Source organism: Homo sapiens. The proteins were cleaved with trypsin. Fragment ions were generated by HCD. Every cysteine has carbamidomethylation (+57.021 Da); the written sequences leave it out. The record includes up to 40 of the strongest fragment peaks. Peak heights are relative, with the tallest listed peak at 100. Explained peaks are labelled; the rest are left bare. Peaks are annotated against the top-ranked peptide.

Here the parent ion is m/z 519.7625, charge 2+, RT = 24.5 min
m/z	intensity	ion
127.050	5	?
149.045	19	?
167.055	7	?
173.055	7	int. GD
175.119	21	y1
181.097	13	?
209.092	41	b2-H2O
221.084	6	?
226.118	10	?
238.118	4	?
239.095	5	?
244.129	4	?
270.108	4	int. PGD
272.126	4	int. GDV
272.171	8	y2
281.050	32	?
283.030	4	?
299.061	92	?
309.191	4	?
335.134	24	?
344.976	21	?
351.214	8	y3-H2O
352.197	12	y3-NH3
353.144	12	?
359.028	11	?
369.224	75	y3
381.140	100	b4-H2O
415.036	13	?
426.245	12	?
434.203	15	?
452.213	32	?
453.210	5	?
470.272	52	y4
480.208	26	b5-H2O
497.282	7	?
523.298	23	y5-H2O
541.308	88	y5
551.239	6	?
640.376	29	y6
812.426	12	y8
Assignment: EPGDVATPPR 0.99
PTMs: none; Chemical formula: C44H71N13O16; Theoretical neutral mass: 1037.5142 Da; Matched intensity: 58%; Bond coverage: 7 of 9; Organism: Homo sapiens; Measured neutral mass: 1037.510 Da; Order not shown by the fragments: E1-P2, G3-D4